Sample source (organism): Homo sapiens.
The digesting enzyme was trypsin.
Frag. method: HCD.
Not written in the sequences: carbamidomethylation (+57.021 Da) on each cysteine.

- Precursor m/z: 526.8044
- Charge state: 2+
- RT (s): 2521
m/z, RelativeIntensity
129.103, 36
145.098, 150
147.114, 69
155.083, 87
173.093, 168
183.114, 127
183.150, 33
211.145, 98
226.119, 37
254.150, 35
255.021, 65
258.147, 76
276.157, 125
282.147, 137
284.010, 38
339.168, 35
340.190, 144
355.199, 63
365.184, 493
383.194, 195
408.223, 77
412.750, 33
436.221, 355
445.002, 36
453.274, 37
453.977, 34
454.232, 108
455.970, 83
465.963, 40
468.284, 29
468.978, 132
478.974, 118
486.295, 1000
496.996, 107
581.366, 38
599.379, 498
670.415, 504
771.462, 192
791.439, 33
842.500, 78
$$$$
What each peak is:
- y4, 486.295
- y6, 670.415
- y5, 599.379
- b4-H2O, 365.184
- b5-H2O, 436.221
- b4, 383.194
- y7, 771.462
- int. AT, 173.093
- int. AT-CO, 145.098
- int. PLE, 340.190
- b3, 282.147
- a2, 183.114
- y2, 276.157
- b5, 454.232
- int. LP, 211.145
- int. AT-H2O, 155.083
- y8, 842.500
- y2-H2O, 258.147
- y1, 147.114
- a4, 355.199
- y5-H2O, 581.366
- int. LPLE, 453.274
- y1-H2O, 129.103
- a3, 254.150
- y8-H2O++, 412.750
- int. LP-CO, 183.150
- y4-H2O, 468.284
Top candidate: [Gln->pyro-Glu]-QVATALPLEK (0.99)
Modified residues: cyclisation to pyroglutamate on the N-terminus; Share of listed intensity explained: 85%; Source protein: Succinate receptor 1 (SUCNR1, Q9BXA5); Species: Homo sapiens; Neutral mass: 1051.594 Da